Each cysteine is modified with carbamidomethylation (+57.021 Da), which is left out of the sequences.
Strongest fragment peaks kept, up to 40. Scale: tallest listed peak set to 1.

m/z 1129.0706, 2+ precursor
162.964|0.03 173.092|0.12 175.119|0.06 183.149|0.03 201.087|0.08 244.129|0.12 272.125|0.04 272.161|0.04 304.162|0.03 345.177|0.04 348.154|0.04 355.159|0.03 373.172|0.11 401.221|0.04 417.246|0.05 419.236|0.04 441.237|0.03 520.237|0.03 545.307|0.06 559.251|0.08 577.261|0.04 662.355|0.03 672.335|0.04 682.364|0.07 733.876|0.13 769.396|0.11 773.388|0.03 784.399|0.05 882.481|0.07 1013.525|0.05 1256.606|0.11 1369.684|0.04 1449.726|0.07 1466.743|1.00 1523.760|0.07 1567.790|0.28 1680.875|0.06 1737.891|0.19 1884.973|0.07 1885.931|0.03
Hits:
1. TAAEFGLTPIENMLSHQLER, very high, 99%
Modified residues: none
Matched intensity: 93%
From protein: Peptidase M24 domain-containing protein (CELE_W08E12.7, Q9N5B3)
Protein positions: 184-203
Taxon: Caenorhabditis elegans
Measured neutral mass: 2256.127 Da
Order taken from the database: T1-A2, E11-N12
Assignments:
b2: 173.092
y1: 175.119
int AE: 201.087
b3: 244.129
int AAE: 272.125
int GLT: 272.161
y2: 304.162
a4: 345.177
int AEF: 348.154
b4-18: 355.159
b4: 373.172
y3: 417.246
int TPIE: 441.237
b5: 520.237
y4: 545.307
b6-18: 559.251
b6: 577.261
b7-18: 672.335
y5: 682.364
y12^2: 733.876
y6: 769.396
b8-18: 773.388
y13^2: 784.399
y7: 882.481
y8: 1013.525
y10: 1256.606
y11: 1369.684
y12-17: 1449.726
y12: 1466.743
y13: 1567.790
y14: 1680.875
y15: 1737.891
y16: 1884.973

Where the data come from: Species listed for the study: Caenorhabditis elegans and Homo sapiens. Proteins were proteolysed with trypsin. The instrument in this experiment was Q Exactive HF; ions were fragmented by HCD.